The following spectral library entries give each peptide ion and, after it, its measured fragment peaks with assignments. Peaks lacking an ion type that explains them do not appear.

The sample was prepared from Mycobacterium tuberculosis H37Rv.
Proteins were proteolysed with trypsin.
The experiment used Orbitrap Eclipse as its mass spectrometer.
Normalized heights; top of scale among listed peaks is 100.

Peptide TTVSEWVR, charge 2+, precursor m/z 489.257
158.092	7	y1-17
159.092	8	W immonium
159.113	6	internal-VS-28
169.097	4	internal-VS-18
173.129	13	internal-TV-28
175.106	15	a2
175.119	39	y1
185.092	20	b2-18
187.108	5	internal-VS
201.123	8	internal-TV
203.103	16	b2
257.160	5	y2-17
274.188	17	y2
284.162	5	b3-18
403.163	6	internal-SEW
443.241	8	y3-17
460.269	17	y3
589.312	16	y4
676.344	100	y5
757.408	4	y6-18
775.413	90	y6
876.461	8	y7
Reliability: 0.99

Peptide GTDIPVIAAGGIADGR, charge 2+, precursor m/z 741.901
141.066	16	b2-18
158.093	12	y1-17
159.077	11	b2
169.134	18	internal-PV-28
171.113	7	internal-GI
175.119	46	y1
187.072	6	internal-AD
197.129	28	internal-PV
211.146	6	internal-IP
228.135	9	internal-GGI
232.142	38	y2
242.151	6	internal-GIA
256.094	40	b3-18
274.105	19	b3
300.157	13	internal-IAD
310.215	10	internal-IPV
645.339	24	y7
716.375	20	y8
787.413	37	y9
900.500	38	y10
999.558	11	y11
1096.623	100	y12
Reliability: 0.99